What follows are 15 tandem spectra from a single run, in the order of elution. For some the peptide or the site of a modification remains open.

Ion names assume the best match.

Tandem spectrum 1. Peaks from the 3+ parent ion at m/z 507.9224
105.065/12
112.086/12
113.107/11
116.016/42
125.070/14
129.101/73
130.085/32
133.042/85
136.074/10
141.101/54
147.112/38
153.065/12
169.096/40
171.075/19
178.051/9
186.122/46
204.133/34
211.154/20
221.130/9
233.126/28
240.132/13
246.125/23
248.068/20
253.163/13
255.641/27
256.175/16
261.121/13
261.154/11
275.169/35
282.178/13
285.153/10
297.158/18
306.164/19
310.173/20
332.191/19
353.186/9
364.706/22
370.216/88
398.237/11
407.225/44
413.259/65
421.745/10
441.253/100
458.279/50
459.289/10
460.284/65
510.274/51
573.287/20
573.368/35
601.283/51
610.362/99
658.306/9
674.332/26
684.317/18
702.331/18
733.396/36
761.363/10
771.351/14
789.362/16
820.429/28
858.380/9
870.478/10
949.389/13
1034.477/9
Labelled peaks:
- 147.112: y1
- 204.133: y2
- 275.169: y3
- 460.284: y4
- 573.368: y5
- 733.396: y6
- 820.429: y7
- 256.175: b2
- 370.216: b3
- 441.253: b4
- 221.130: b4^2
- 601.283: b5
- 702.331: b6
- 789.362: b7
- 949.389: b8
- 129.101: y1-H2O
- 130.085: y1-NH3
- 186.122: y2-H2O
- 684.317: b6-H2O
- 771.351: b7-H2O
- 413.259: a4
- 573.287: a5
- 674.332: a6
- 761.363: a7
- 285.153: internal-VNA
- 112.086: imm. R-NH3
- 133.042: imm. C(cam)
Potential peptides:
1. RVNAC[Carbamidomethyl]TSC[Carbamidomethyl]IK[Carbamidomethyl]AGK - 0.75
2. something unlisted - 0.25

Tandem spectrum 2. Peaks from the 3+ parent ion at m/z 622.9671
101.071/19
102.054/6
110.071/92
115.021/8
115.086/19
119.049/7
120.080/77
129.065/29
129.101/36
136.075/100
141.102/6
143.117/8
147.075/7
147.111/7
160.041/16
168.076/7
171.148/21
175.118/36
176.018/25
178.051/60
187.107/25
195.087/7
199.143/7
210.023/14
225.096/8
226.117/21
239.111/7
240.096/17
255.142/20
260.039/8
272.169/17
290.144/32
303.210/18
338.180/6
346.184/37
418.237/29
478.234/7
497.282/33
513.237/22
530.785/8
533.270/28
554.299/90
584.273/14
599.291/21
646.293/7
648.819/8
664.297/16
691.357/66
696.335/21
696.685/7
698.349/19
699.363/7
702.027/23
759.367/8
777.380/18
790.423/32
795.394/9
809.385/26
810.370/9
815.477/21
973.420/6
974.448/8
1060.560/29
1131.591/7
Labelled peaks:
- 147.111: y1
- 303.210: y2
- 418.237: y3
- 533.270: y4
- 696.335: y5
- 810.370: y6
- 973.420: y7
- 795.394: b7
- 129.101: y1-H2O
- 240.096: b2-H2O
- 664.297: b6-H2O
- 777.380: b7-H2O
- 102.054: a1
- 338.180: internal-VTH
- 101.071: imm. Q
- 110.071: imm. H
- 136.075: imm. Y
Potential peptides:
1. EQVTHSLVYNYN[Deamidated]DRK - 0.98
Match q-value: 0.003

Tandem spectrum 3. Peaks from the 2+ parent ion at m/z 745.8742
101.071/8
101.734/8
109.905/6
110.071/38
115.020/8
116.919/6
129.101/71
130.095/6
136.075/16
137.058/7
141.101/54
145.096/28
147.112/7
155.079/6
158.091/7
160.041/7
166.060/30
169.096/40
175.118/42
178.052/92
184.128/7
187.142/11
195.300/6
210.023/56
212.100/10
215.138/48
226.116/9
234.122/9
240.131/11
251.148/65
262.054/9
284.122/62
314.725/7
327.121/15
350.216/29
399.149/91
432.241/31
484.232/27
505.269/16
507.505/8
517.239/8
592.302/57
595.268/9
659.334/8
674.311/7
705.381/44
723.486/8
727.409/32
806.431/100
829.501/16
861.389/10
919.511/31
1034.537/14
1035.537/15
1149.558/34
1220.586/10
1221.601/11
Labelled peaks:
- 175.118: y1
- 505.269: y5
- 592.302: y6
- 705.381: y7
- 806.431: y8
- 919.511: y9
- 1034.537: y10
- 1149.558: y11
- 1220.586: y12
- 659.334: y13^2
- 158.091: y1-NH3
- 155.079: b2-H2O
- 145.096: a2
- 240.131: internal-APA
- 284.122: internal-PAD
- 399.149: internal-PADD
- 1035.537: y10 iso1
Potential peptides:
1. TAPADDITLSTASAR as its M+1 isotope - 0.99
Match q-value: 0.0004

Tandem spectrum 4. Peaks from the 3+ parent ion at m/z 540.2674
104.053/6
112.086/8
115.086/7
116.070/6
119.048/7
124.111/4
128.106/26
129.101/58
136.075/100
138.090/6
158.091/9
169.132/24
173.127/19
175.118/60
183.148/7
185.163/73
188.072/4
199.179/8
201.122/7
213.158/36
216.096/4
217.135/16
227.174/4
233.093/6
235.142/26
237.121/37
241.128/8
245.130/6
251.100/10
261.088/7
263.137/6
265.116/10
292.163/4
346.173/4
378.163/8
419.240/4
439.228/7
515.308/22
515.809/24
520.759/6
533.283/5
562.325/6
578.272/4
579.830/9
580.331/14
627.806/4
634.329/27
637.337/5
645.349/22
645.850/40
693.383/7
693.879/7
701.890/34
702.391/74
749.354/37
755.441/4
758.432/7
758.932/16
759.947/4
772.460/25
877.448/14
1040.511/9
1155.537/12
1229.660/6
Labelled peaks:
- 175.118: y1
- 419.240: y3
- 533.283: y4
- 634.329: y5
- 749.354: y6
- 877.448: y7
- 439.228: y7^2
- 1040.511: y8
- 520.759: y8^2
- 1155.537: y9
- 627.806: y10^2
- 201.122: b2
- 578.272: b5
- 158.091: y1-NH3
- 346.173: b3-H2O
- 173.127: a2
- 378.163: internal-YVD
- 104.053: imm. M
- 112.086: imm. R-NH3
- 136.075: imm. Y
Potential peptides:
1. VTYVDYKDTNMLR as its M+1 isotope - 0.99
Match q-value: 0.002

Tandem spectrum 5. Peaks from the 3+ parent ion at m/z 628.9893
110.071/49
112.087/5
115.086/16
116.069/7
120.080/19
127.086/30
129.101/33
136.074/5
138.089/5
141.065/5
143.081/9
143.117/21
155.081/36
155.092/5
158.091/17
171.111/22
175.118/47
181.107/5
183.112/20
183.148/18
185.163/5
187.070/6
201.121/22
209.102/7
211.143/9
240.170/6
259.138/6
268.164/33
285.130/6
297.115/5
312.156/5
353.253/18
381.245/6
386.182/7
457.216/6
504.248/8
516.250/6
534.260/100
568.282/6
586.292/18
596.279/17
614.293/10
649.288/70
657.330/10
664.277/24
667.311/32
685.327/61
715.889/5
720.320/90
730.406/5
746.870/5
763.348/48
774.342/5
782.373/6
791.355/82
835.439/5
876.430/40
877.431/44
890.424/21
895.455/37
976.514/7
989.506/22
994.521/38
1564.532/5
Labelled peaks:
- 175.118: y1
- 534.260: y5
- 649.288: y6
- 720.320: y7
- 791.355: y8
- 890.424: y9
- 989.506: y10
- 614.293: b5
- 685.327: b6
- 782.373: b7
- 895.455: b8
- 994.521: b9
- 158.091: y1-NH3
- 259.138: y2-NH3
- 516.250: y5-H2O
- 774.342: y8-NH3
- 312.156: b3-H2O
- 596.279: b5-H2O
- 667.311: b6-H2O
- 976.514: b9-H2O
- 201.121: a2
- 586.292: a5
- 657.330: a6
- 115.086: internal-AA-CO
- 143.081: internal-AA
- 143.117: internal-VA-CO
- 171.111: internal-VA
- 181.107: internal-HA-CO
- 183.148: internal-PL-CO
- 187.070: internal-AD
- 209.102: internal-HA
- 211.143: internal-PL
- 285.130: internal-FH
- 381.245: internal-APLV
- 386.182: internal-TFH
- 457.216: internal-TFHA
- 110.071: imm. H
- 112.087: imm. R-NH3
- 120.080: imm. F
Potential peptides:
1. EVTFHAPLVVAADGNSTR as its M+1 isotope - 0.99
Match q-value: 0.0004

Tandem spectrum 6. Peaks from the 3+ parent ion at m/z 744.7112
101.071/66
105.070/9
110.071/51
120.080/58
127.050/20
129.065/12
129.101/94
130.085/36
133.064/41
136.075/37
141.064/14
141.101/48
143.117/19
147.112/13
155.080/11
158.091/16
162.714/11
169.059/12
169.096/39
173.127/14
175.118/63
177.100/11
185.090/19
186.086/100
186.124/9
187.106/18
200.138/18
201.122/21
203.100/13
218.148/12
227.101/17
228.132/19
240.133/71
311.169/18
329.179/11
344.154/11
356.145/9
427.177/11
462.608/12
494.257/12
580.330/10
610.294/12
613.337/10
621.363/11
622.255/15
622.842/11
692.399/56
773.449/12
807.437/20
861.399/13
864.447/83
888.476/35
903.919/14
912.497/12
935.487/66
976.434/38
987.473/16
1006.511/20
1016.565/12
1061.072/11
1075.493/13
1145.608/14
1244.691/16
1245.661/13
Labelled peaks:
- 175.118: y1
- 621.363: y5
- 692.399: y6
- 807.437: y7
- 864.447: y8
- 935.487: y9
- 1245.661: y13
- 203.100: b2
- 329.179: b6^2
- 158.091: y1-NH3
- 1006.511: y20-NH3^2
- 185.090: b2-H2O
- 240.133: internal-APA
- 311.169: internal-APAA
- 356.145: internal-PEE
- 427.177: internal-PEEA
- 101.071: imm. Q
- 120.080: imm. F
Potential peptides:
1. TTQTKPEEAPAAAAGDAFLSVR as its M+1 isotope - 0.90
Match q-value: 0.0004

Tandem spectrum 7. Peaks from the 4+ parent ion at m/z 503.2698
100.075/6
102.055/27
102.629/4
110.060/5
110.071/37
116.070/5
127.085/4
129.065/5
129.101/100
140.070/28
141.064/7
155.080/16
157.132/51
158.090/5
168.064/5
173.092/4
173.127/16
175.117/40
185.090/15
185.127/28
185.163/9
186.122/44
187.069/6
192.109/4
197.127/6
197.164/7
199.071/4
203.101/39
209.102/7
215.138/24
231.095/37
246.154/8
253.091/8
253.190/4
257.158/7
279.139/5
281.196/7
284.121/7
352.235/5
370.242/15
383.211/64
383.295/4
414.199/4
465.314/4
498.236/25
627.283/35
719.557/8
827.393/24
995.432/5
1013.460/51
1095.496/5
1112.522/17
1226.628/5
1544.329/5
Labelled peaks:
- 175.117: y1
- 246.154: y2
- 383.211: y3
- 192.109: y3^2
- 498.236: y4
- 627.283: y5
- 827.393: y7
- 414.199: y7^2
- 1013.460: y9
- 1112.522: y10
- 185.127: b2
- 158.090: y1-NH3
- 1095.496: y10-NH3
- 157.132: a2
- 129.065: internal-AG
- 186.122: internal-GK
- 187.069: internal-GE
- 203.101: internal-TE-CO
- 209.102: internal-HA
- 231.095: internal-TE
- 253.091: internal-DH
- 257.158: internal-AGK
- 370.242: internal-LAGK
- 102.055: imm. E
- 110.071: imm. H
Potential peptides:
1. LATELAGKLVGESLEDHAR as its M+1 isotope - 0.99
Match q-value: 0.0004

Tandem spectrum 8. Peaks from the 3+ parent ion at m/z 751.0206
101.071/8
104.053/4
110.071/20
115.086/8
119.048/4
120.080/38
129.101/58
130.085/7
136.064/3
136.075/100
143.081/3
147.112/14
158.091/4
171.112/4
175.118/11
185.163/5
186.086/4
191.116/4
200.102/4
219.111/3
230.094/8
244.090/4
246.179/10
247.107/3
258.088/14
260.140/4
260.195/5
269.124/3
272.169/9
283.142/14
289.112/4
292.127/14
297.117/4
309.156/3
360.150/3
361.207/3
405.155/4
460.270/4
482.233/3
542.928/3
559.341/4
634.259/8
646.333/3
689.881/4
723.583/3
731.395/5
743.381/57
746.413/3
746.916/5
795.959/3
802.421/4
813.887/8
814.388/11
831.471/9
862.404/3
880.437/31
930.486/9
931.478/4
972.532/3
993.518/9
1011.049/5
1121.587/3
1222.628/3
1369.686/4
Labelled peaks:
- 175.118: y1
- 272.169: y2
- 646.333: y5
- 743.381: y6
- 880.437: y7
- 993.518: y8
- 1121.587: y9
- 1222.628: y10
- 1369.686: y11
- 813.887: y13^2
- 292.127: b3
- 158.091: y1-NH3
- 862.404: y14-NH3^2
- 101.071: a2
- 186.086: internal-AN
- 191.116: internal-FA-CO
- 219.111: internal-FA
- 230.094: internal-PC[Carbamidomethyl]-CO
- 258.088: internal-PC[Carbamidomethyl]
- 405.155: internal-PC[Carbamidomethyl]F
- 634.259: internal-PC[Carbamidomethyl]FTQ
- 110.071: imm. H
- 120.080: imm. F
- 136.075: imm. Y
- 814.388: y13^2 iso1
Potential peptides:
1. GAYFANPC[Carbamidomethyl]FTQIHPTC[Carbamidomethyl]IPR as its M+1 isotope - 0.98
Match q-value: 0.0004

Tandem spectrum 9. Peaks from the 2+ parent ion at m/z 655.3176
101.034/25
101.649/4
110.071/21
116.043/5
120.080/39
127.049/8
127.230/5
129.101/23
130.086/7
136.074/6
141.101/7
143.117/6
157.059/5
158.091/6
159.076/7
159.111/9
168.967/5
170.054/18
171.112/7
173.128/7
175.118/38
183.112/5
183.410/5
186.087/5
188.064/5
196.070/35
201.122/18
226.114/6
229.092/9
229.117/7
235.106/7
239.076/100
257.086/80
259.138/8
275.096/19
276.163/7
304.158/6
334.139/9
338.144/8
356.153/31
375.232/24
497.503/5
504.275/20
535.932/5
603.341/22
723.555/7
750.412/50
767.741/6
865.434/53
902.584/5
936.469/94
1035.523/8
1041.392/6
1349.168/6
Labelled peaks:
- 175.118: y1
- 276.163: y2
- 375.232: y3
- 504.275: y4
- 603.341: y5
- 750.412: y6
- 865.434: y7
- 936.469: y8
- 101.034: b1
- 188.064: b2
- 275.096: b3
- 158.091: y1-NH3
- 259.138: y2-NH3
- 170.054: b2-H2O
- 257.086: b3-H2O
- 356.153: b4-H2O
- 143.117: internal-VA-CO
- 171.112: internal-VA
- 173.128: internal-VT-CO
- 183.112: internal-VT-H2O
- 201.122: internal-VT
- 229.117: internal-VE
- 334.139: internal-ADF
- 120.080: imm. F
Potential peptides:
1. [Carbamyl]-GSSVADFVEVTR - 0.90
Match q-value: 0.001

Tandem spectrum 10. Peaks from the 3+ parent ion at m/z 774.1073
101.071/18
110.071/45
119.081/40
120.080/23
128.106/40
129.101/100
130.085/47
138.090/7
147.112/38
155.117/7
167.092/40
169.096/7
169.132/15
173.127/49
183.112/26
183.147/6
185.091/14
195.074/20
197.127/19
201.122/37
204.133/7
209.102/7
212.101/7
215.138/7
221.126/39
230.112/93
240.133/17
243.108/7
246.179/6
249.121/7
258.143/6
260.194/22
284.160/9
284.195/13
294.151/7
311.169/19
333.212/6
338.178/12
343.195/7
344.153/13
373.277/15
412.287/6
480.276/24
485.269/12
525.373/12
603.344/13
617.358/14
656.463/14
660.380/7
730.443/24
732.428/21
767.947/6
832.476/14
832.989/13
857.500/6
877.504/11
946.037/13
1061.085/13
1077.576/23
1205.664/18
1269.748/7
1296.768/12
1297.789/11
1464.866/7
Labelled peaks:
- 147.112: y1
- 260.194: y2
- 373.277: y3
- 656.463: y6
- 1269.748: y12
- 732.428: y13^2
- 832.476: y15^2
- 946.037: y17^2
- 201.122: b2
- 129.101: y1-H2O
- 130.085: y1-NH3
- 183.112: b2-H2O
- 284.160: b3-H2O
- 173.127: a2
- 284.195: internal-GLL
- 344.153: internal-TQN
- 412.287: internal-KGLL
- 101.071: imm. Q
- 110.071: imm. H
Potential peptides:
1. VTTQNLTVH[Carbamidomethyl]AVDAEKGLLLIK - 0.30
2. VTTQNLTVHAVDAEK[Carbamidomethyl]GLLLIK - 0.05
3. something unlisted - 0.65
Positional isomers that this scan does not fully resolve.

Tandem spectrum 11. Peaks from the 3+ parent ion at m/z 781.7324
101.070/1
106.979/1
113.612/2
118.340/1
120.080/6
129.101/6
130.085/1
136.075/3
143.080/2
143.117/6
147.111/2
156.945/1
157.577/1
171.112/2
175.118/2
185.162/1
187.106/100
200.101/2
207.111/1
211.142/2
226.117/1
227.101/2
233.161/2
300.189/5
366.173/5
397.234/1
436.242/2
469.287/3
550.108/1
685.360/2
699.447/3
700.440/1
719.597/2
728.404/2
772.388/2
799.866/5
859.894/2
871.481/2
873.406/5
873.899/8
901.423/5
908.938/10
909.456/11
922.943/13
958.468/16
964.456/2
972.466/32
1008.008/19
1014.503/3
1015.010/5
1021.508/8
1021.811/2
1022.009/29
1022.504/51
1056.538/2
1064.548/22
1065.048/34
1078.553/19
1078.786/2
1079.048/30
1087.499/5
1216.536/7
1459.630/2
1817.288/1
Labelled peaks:
- 187.106: y2
- 300.189: y3
- 143.080: b2
- 200.101: b3
- 469.287: b5
- 685.360: b7
- 772.388: b8
- 901.423: b9
- 958.468: b10
- 1087.499: b11
- 1216.536: b12
- 799.866: b15^2
- 873.406: b16^2
- 922.943: b17^2
- 972.466: b18^2
- 1022.009: b19^2
- 1078.553: b20^2
- 143.117: internal-GL-CO
- 171.112: internal-GL
- 211.142: internal-LP
- 227.101: internal-EP
- 728.404: internal-PERFVV
- 120.080: imm. F
- 1022.504: b19^2 iso1
- 1079.048: b20^2 iso1
Potential peptides:
1. AAGLRSESEGEEPERFVVVLPA as its M+1 isotope - 0.99
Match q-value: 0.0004

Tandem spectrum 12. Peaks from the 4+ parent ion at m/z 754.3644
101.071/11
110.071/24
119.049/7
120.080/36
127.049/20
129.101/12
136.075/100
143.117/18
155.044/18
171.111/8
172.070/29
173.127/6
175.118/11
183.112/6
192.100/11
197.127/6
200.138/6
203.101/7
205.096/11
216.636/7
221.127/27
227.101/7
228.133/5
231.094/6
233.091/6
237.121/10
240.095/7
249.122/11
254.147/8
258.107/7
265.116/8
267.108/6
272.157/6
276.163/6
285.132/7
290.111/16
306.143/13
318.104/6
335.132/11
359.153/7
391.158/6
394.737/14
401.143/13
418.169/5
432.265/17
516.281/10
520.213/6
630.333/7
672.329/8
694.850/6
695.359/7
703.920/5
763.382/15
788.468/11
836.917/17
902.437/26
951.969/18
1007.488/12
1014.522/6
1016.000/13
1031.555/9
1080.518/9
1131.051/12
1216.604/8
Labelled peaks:
- 175.118: y1
- 276.163: y2
- 432.265: y3
- 216.636: y3^2
- 788.468: y6
- 394.737: y6^2
- 1031.555: y8
- 516.281: y8^2
- 630.333: y10^2
- 694.850: y11^2
- 763.382: y12^2
- 836.917: y13^2
- 902.437: y14^2
- 951.969: y15^2
- 1016.000: y16^2
- 1080.518: y17^2
- 1131.051: y18^2
- 172.070: b2
- 335.132: b3
- 1014.522: y8-NH3
- 1007.488: y16-NH3^2
- 155.044: b2-NH3
- 318.104: b3-NH3
- 418.169: b4-H2O
- 143.117: internal-GL-CO
- 171.111: internal-GL
- 200.138: internal-QV-CO
- 203.101: internal-TE-CO
- 205.096: internal-FG
- 221.127: internal-TF-CO
- 228.133: internal-QV
- 231.094: internal-TE
- 237.121: internal-YT-CO
- 240.095: internal-EQ-H2O
- 249.122: internal-TF
- 254.147: internal-GLT-H2O
- 258.107: internal-EQ
- 265.116: internal-YT
- 267.108: internal-HE
- 272.157: internal-GLT
- 285.132: internal-FH
- 306.143: internal-TFG
- 359.153: internal-TEQ
- 101.071: imm. Q
- 110.071: imm. H
- 120.080: imm. F
- 136.075: imm. Y
Potential peptides:
1. GNYTFGLTEQVMFHEIDQDKIDRTR as its M+1 isotope - 0.99
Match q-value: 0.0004

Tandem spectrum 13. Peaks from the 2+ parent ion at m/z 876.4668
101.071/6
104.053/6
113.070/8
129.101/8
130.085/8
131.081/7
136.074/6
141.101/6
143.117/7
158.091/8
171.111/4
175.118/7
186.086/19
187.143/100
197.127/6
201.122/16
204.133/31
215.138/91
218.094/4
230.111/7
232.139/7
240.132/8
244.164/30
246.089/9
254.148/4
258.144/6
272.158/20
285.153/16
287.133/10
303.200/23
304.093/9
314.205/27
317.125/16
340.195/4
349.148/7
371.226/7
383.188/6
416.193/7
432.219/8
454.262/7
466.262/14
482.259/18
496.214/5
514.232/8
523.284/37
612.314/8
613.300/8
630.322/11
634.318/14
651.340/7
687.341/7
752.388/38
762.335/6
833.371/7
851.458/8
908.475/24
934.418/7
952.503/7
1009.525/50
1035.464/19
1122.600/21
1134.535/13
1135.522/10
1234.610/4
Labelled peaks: none
Potential peptides: unidentified

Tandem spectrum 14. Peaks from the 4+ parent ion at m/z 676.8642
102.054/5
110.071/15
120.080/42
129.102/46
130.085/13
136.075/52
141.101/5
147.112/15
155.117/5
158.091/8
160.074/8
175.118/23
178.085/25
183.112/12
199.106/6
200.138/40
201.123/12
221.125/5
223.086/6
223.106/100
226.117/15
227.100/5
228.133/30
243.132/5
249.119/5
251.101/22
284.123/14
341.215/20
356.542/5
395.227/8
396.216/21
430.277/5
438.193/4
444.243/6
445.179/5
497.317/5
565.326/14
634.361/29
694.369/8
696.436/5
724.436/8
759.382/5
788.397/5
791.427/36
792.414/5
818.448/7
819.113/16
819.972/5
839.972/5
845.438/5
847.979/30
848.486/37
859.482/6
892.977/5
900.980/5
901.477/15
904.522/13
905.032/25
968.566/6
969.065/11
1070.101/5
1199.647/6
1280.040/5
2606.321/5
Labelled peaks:
- 175.118: y1
- 430.277: y4
- 634.361: y6
- 859.482: y8
- 847.979: y16^2
- 904.522: y17^2
- 968.566: y18^2
- 818.448: y23^3
- 251.101: b2
- 158.091: y1-NH3
- 223.106: a2
- 228.133: internal-IGG
- 341.215: internal-IGGL
- 444.243: internal-ISDK
- 102.054: imm. E
- 120.080: imm. F
- 136.075: imm. Y
- 848.486: y16^2 iso1
- 969.065: y18^2 iso1
Potential peptides:
1. SYSDISDKIGGLLRPELPQGFVGVR as its M+1 isotope - 0.90
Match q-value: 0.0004

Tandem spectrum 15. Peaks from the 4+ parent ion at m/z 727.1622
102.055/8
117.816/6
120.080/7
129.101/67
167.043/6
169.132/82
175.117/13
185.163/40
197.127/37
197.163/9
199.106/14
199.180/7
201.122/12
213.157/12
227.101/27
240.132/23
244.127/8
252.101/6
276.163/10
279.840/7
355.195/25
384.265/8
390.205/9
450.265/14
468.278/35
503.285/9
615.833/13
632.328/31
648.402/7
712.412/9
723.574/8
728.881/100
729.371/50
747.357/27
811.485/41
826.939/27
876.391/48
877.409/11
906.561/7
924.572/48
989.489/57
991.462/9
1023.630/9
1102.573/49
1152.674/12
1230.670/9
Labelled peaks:
- 175.117: y1
- 276.163: y2
- 390.205: y3
- 503.285: y4
- 632.328: y5
- 747.357: y6
- 876.391: y7
- 989.489: y8
- 1102.573: y9
- 1230.670: y10
- 615.833: y10^2
- 728.881: y12^2
- 826.939: y14^2
- 213.157: b2
- 811.485: b7
- 924.572: b8
- 1023.630: b9
- 1152.674: b10
- 906.561: b8-H2O
- 185.163: a2
- 169.132: internal-VP-CO
- 197.127: internal-VP
- 199.106: internal-PE-CO
- 227.101: internal-PE
- 244.127: internal-DK
- 355.195: internal-PEK
- 468.278: internal-PEKL
- 102.055: imm. E
Potential peptides:
1. VLDKLLELVEVPVPEKLLEDEINTR as its M+2 isotope - 0.99
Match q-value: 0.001

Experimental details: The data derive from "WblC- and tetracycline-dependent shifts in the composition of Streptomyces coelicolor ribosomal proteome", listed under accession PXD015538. Sample organism: Streptomyces coelicolor A3(2). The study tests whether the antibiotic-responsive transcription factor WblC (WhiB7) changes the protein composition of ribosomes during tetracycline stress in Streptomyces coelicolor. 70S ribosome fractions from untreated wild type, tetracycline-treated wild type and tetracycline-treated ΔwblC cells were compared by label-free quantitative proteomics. Recorded for this sample: strain: A3(2); material: 70S ribosome fraction; genotype: wild type; treatment: untreated. The proteins had been digested by trypsin. Note that the data were acquired on Q Exactive with HCD fragmentation.